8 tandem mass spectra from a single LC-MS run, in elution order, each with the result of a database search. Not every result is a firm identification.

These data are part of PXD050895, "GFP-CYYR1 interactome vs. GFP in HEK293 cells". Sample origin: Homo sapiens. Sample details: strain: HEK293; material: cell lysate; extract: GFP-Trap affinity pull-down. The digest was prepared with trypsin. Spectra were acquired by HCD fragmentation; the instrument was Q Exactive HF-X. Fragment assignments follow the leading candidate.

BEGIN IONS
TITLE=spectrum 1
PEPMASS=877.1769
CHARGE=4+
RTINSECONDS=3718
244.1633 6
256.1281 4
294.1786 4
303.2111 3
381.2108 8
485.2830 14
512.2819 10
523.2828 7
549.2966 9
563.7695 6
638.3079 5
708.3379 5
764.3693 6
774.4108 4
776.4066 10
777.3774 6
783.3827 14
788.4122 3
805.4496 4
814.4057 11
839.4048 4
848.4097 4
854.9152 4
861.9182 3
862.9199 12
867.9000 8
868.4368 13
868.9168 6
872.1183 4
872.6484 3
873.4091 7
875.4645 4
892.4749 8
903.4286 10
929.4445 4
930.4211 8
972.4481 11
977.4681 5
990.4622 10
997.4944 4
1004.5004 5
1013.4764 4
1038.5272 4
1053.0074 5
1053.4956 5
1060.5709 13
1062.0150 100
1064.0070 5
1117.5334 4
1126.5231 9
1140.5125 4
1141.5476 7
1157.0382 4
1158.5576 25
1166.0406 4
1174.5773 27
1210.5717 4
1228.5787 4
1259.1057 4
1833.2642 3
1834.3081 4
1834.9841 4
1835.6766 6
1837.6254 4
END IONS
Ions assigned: 294.1786 [y2], 381.2108 [y3], 523.2828 [y5], 638.3079 [y6], 930.4211 [y8], 1126.5231 [y10], 563.7695 [y10^2], 1013.4764 [y18^2], 1062.0150 [y19^2], 708.3379 [y19^3], 1174.5773 [y21^2], 783.3827 [y21^3], 839.4048 [y23^3], 868.4368 [y24^3], 903.4286 [b8], 990.4622 [b9], 1158.5576 [b11], 1004.5004 [y18-H2O^2], 1053.0074 [y19-H2O^2], 1053.4956 [y19-NH3^2], 1117.5334 [y20-NH3^2], 1166.0406 [y21-NH3^2], 512.2819 [b5-H3PO4], 805.4496 [b8-H3PO4], 892.4749 [b9-H3PO4], 972.4481 [b9-H2O], 1060.5709 [b11-H3PO4], 1141.5476 [b11-NH3], 256.1281 [int. SPA], 549.2966 [int. PPVSPA]
Likeliest peptide: AKTQT[+79.9663]PPVSPAPQPTEERLPSSPVYEDAASFK
Confidence: favoured
Competing matches: AKT[+79.9663]QTPPVSPAPQPTEERLPSSPVYEDAASFK [outside chance]
The fragments leave the site open.
Taxon: Homo sapiens

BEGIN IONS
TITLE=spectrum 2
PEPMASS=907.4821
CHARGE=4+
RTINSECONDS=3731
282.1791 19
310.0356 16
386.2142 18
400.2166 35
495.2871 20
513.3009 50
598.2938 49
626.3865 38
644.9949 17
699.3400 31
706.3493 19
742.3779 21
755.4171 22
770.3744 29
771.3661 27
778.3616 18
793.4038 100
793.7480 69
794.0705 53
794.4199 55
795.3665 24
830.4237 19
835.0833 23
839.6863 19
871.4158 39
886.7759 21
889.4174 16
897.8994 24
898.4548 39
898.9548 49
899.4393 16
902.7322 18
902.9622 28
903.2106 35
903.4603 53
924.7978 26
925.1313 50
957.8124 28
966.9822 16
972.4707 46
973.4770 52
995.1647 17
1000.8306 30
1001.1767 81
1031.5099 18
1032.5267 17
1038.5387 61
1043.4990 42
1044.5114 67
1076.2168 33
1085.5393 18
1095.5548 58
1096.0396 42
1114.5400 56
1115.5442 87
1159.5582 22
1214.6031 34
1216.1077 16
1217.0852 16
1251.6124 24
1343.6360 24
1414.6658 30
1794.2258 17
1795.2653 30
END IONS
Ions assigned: 898.4548 [y17^2], 966.9822 [y18^2], 644.9949 [y18^3], 1031.5099 [y19^2], 1095.5548 [y21^2], 1159.5582 [y22^2], 1216.1077 [y23^2], 1251.6124 [y24^2], 886.7759 [y26^3], 924.7978 [y27^3], 957.8124 [y28^3], 1000.8306 [y29^3], 1038.5387 [y30^3], 1076.2168 [y31^3], 400.2166 [b4], 513.3009 [b5], 626.3865 [b6], 755.4171 [b7], 495.2871 [b5-H2O], 902.7322 [p-H2O^4], 902.9622 [p-NH3^4], 898.9548 [y17^2 M+1], 903.2106 [p-NH3^4 M+1], 903.4603 [p-NH3^4 M+2], 925.1313 [y27^3 M+1]
Likeliest peptide: VGDKLLEVNGVALQGAEHHEAVEALRGAGTAVQMR at M+1
Confidence: favoured
Competing matches: VGDKLLEVN[+0.9840]GVALQGAEHHEAVEALRGAGTAVQMR [outside chance]
The extra dalton could be deamidation or an isotope peak.
Taxon: Homo sapiens

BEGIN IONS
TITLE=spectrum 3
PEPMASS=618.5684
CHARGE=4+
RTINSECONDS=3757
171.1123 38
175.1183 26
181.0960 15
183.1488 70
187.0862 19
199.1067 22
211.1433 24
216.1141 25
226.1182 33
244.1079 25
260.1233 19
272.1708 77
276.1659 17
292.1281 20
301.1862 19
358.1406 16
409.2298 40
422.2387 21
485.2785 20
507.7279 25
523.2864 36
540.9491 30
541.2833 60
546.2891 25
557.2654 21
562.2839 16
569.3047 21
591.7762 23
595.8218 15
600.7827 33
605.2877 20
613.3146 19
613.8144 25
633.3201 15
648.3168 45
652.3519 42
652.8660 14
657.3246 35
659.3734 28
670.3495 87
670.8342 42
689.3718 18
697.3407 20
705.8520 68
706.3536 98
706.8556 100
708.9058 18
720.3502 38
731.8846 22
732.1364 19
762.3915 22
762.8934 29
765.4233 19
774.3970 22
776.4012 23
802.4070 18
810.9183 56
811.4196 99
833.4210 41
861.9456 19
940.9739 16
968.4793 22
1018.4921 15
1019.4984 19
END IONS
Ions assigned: 562.2839 [y5], 633.3201 [y6], 720.3502 [y7], 507.7279 [b8^2], 557.2654 [b9^2], 600.7827 [b10^2], 657.3246 [b11^2], 706.8556 [b12^2], 613.3146 [b16^3], 591.7762 [b10-H2O^2], 648.3168 [b11-H2O^2], 613.8144 [p-H2O^4], 260.1233 [int. SAT]
Likeliest peptide: RENFCNIHVSLVPQLSATGEQK at M+1
Confidence: probable
Calculated monoisotopic mass: 2469.2434 Da
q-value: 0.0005
Taxon: Homo sapiens
Residues whose order the peaks leave open: R1-H8, P13-L15, T18-K22

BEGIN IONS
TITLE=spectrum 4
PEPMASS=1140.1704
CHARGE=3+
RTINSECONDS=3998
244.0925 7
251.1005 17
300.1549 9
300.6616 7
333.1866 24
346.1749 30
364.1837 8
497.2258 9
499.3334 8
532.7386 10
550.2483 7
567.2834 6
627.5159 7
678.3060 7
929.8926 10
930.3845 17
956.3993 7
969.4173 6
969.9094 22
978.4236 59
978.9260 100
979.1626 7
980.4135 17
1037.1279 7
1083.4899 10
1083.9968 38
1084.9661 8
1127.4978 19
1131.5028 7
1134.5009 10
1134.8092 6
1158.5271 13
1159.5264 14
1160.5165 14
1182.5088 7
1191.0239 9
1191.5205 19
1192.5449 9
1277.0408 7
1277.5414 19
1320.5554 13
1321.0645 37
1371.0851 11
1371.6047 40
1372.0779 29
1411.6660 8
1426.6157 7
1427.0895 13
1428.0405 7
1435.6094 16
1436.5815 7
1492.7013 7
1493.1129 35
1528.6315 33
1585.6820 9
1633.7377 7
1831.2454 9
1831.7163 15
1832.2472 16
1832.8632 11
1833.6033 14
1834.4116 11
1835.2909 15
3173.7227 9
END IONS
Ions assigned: 333.1866 [y3], 929.8926 [y17^2], 978.4236 [y18^2], 1083.4899 [y20^2], 1191.0239 [y22^2], 1277.0408 [y24^2], 1320.5554 [y25^2], 1371.0851 [y26^2], 251.1005 [b2], 364.1837 [b3], 550.2483 [b5], 678.3060 [b6], 969.4173 [y18-H2O^2], 969.9094 [y18-NH3^2], 1182.5088 [y22-NH3^2], 1426.6157 [y27-NH3^2], 346.1749 [b3-H2O], 1134.5009 [p-NH3^3], 300.1549 [int. LAD], 978.9260 [y18^2 M+1], 1191.5205 [y22^2 M+1], 1277.5414 [y24^2 M+1], 1321.0645 [y25^2 M+1]
Likeliest peptide: YSLADQTSGDQSPLPPCT[-18.0106]PTPPCAEM[+15.9949]REDSAR
Confidence: outside chance
Competing matches: YSLADQTSGDQSPLPPCTPT[-18.0106]PPCAEM[+15.9949]REDSAR [outside chance]; YSLADQTSGDQSPLPPCTPTPPCAE[-18.0106]M[+15.9949]REDSAR [outside chance]; YSLADQTSGDQSPLPPCTPTPPCAEM[+15.9949]RE[-18.0106]DSAR [outside chance]
The fragments leave the site open.

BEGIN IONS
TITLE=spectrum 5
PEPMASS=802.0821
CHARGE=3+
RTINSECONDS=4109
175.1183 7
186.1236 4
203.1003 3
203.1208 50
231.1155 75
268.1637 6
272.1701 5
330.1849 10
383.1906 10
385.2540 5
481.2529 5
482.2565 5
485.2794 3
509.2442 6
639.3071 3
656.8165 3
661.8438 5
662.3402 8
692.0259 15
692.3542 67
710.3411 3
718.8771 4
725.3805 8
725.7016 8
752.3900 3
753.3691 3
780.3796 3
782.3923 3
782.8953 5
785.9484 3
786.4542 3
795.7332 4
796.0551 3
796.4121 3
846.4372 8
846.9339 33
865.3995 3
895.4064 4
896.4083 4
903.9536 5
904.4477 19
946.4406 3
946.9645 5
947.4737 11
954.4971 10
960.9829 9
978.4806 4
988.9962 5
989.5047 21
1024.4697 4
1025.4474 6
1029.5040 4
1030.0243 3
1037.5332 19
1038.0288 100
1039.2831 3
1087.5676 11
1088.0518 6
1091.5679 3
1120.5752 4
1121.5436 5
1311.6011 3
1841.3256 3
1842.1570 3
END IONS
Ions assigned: 175.1183 [y1], 272.1701 [y2], 385.2540 [y3], 954.4971 [y8], 661.8438 [y11^2], 782.8953 [y13^2], 846.9339 [y15^2], 904.4477 [y16^2], 960.9829 [y17^2], 989.5047 [y18^2], 1038.0288 [y19^2], 692.3542 [y19^3], 1087.5676 [y20^2], 725.3805 [y20^3], 231.1155 [b2], 330.1849 [b3], 752.3900 [y6-H2O], 1029.5040 [y19-NH3^2], 203.1208 [a2], 796.4121 [p-NH3^3], 268.1637 [int. PGL], 383.1906 [int. PGLD], 662.3402 [y11^2 M+1]
Likeliest peptide: MVVPGLDGAQ[+0.9840]IPRDPSQQELPR
Confidence: uncertain
Competing matches: MVVPGLDGAQIPRDPSQQ[+0.9840]ELPR [outside chance]; MVVPGLDGAQIPRDPSQ[+0.9840]QELPR [outside chance]
The fragments leave the site open.

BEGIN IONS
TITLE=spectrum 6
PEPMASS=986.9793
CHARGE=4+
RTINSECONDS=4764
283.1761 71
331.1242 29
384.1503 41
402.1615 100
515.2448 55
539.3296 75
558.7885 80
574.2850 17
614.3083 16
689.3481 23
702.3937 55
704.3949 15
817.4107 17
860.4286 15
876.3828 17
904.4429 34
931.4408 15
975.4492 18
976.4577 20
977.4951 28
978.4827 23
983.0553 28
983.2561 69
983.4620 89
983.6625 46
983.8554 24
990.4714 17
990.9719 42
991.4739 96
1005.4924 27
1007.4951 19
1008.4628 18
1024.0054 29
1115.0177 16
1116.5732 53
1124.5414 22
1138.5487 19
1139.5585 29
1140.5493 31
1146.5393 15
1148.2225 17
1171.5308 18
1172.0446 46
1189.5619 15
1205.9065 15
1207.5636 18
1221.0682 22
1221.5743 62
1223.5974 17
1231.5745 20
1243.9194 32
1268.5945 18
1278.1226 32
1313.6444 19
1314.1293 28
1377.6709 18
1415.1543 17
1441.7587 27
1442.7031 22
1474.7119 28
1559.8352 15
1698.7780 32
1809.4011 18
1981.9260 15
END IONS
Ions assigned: 1116.5732 [y9], 558.7885 [y9^2], 1231.5745 [y10], 1441.7587 [y12], 1024.0054 [y17^2], 1205.9065 [y32^3], 1243.9194 [y33^3], 574.2850 [b6]
Likeliest peptide: TLNSSAASQHPEYLVSPDPEHLEPIDPKELLEECR at M+1
Confidence: uncertain

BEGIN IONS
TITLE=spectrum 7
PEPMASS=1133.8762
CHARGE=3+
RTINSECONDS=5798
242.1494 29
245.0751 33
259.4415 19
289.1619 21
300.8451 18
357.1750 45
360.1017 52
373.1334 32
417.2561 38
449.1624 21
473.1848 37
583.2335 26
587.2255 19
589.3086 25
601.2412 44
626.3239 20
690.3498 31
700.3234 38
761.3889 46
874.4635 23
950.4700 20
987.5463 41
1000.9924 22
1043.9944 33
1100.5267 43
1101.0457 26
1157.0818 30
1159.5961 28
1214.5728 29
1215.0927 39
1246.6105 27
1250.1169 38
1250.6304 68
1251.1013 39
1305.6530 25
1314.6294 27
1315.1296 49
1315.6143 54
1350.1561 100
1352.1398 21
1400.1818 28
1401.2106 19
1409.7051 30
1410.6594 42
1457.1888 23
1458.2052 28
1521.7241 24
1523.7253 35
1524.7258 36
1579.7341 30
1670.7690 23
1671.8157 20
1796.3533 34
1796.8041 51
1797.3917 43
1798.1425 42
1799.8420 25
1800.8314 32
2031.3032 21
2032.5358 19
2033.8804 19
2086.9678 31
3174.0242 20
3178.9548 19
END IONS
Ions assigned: 289.1619 [y3], 417.2561 [y4], 589.3086 [y6], 690.3498 [y7], 761.3889 [y8], 874.4635 [y9], 987.5463 [y10], 1159.5961 [y12], 1246.6105 [y13], 1409.7051 [y14], 1523.7253 [y15], 1799.8420 [y17], 2086.9678 [y20], 1043.9944 [y20^2], 1100.5267 [y21^2], 1157.0818 [y22^2], 1214.5728 [y23^2], 1250.1169 [y24^2], 1314.6294 [y25^2], 1350.1561 [y26^2], 1457.1888 [y28^2], 1521.7241 [y29^2], 242.1494 [b3], 357.1750 [b4], 601.2412 [b6], 700.3234 [b7], 1305.6530 [y25-H2O^2], 583.2335 [b6-H2O], 245.0751 [int. DE], 360.1017 [int. DED], 473.1848 [int. IDED], 1315.1296 [y25^2 M+1], 1524.7258 [y15 M+1], 1800.8314 [y17 M+1]
Likeliest peptide: GAIDEDVAEADIISTVEFNYSGDLLATGDKGGR at M+1
Confidence: secure
Calculated monoisotopic mass: 3397.6161 Da
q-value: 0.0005
Taxon: Homo sapiens
Residues whose order the peaks leave open: G1-I3, S14-V16, E17-F18, G22-D23, G28-D29, G31-R33

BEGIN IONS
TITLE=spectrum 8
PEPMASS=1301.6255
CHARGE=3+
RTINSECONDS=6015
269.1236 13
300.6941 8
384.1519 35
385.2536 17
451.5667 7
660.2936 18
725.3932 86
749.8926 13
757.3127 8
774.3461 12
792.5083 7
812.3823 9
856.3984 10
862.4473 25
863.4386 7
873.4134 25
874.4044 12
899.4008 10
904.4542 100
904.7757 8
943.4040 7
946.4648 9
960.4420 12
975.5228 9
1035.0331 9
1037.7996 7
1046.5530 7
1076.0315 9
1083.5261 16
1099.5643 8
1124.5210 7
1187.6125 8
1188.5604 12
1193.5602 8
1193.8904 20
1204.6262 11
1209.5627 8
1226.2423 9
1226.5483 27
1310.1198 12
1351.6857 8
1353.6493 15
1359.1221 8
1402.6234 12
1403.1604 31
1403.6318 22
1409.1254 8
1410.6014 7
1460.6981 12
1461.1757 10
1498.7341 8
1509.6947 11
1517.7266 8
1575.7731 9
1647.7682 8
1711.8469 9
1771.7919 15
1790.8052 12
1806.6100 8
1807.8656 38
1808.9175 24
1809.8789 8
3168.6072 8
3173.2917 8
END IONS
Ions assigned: 385.2536 [y3], 725.3932 [y7], 862.4473 [y8], 975.5228 [y9], 1046.5530 [y10], 1204.6262 [y12], 1351.6857 [y13], 749.8926 [y14^2], 1807.8656 [y17], 904.4542 [y17^2], 1124.5210 [y21^2], 1209.5627 [y23^2], 1359.1221 [y26^2], 1402.6234 [y27^2], 1099.5643 [b10], 1187.6125 [y12-NH3], 1310.1198 [y26-H3PO4^2], 1403.1604 [y28-H3PO4^2], 1353.6493 [b13-NH3], 269.1236 [int. PNG], 660.2936 [int. PNGDYL]
Likeliest peptide: LLPNGDYLNVSPSDAVTTGT[+79.9663]PPDFFSAALHPGGEPLR
Confidence: uncertain
Competing matches: LLPNGDYLNVSPSDAVT[+79.9663]TGTPPDFFSAALHPGGEPLR [outside chance]; LLPNGDYLNVSPSDAVTT[+79.9663]GTPPDFFSAALHPGGEPLR [outside chance]
The fragments leave the site open.
Taxon: Homo sapiens